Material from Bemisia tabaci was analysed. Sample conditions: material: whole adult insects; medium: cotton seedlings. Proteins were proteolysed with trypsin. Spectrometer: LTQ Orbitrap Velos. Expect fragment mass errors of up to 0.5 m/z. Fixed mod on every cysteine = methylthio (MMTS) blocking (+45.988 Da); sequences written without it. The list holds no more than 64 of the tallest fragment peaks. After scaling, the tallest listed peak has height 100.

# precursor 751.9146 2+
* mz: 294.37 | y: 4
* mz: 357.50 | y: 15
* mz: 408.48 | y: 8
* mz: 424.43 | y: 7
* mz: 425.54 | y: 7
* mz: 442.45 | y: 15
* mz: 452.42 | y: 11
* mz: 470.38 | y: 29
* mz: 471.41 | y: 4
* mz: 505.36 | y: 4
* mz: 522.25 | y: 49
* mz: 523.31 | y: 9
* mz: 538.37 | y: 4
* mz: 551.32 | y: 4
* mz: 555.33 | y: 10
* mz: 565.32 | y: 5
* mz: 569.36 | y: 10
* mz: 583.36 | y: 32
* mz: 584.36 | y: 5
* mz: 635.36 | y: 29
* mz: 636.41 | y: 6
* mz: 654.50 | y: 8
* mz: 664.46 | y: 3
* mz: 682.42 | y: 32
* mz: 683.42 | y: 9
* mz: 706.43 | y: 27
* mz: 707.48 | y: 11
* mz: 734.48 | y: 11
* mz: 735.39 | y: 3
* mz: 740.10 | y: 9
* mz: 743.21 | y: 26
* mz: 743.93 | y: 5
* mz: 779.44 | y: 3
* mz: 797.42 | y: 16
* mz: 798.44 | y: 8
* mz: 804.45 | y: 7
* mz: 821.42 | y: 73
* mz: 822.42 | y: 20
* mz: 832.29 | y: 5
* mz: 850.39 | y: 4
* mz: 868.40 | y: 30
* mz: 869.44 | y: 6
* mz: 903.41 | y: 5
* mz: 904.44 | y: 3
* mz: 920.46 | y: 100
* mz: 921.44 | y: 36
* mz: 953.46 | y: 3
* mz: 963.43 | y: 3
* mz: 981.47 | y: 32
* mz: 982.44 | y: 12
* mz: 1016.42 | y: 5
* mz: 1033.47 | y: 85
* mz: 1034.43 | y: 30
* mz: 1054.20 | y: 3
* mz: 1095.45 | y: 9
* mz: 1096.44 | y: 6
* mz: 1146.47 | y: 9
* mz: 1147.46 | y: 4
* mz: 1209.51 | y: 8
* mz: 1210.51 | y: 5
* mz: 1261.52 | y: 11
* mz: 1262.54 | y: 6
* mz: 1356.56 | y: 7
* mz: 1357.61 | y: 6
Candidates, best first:
1. AGIDIIVDALNNFK - near certain
Modifications: none
Molecular formula: C68H111N17O21
Monoisotopic mass: 1501.8140 Da
Mass error: +0.4 ppm
Intensity explained: 81%
Backbone bonds with an ion: 8 of 13
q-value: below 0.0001
Precursor neutral mass: 1501.815 Da
Peak annotations: 470.38: b_5+, 471.41: b_5+ iso1, 522.25: y_4+, 523.31: y_4+ iso1, 555.33: a_6+, 565.32: b_6-H2O+, 583.36: b_6+, 584.36: b_6+ iso1, 635.36: y_5+, 636.41: y_5+ iso1, 654.50: a_7+, 664.46: b_7-H2O+, 682.42: b_7+, 683.42: b_7+ iso1, 706.43: y_6+, 707.48: y_6+ iso1, 743.21: precursor-H2O++, 779.44: b_8-H2O+, 797.42: b_8+, 798.44: b_8+ iso1, 804.45: y_7-NH3+, 821.42: y_7+, 822.42: y_7+ iso1, 850.39: b_9-H2O+, 868.40: b_9+, 869.44: b_9+ iso1, 903.41: y_8-NH3+, 904.44: y_8-NH3+ iso1, 920.46: y_8+, 921.44: y_8+ iso1, 981.47: b_10+, 982.44: b_10+ iso1, 1033.47: y_9+, 1034.43: y_9+ iso1, 1095.45: b_11+, 1096.44: b_11+ iso1, 1209.51: b_12+, 1210.51: b_12+ iso1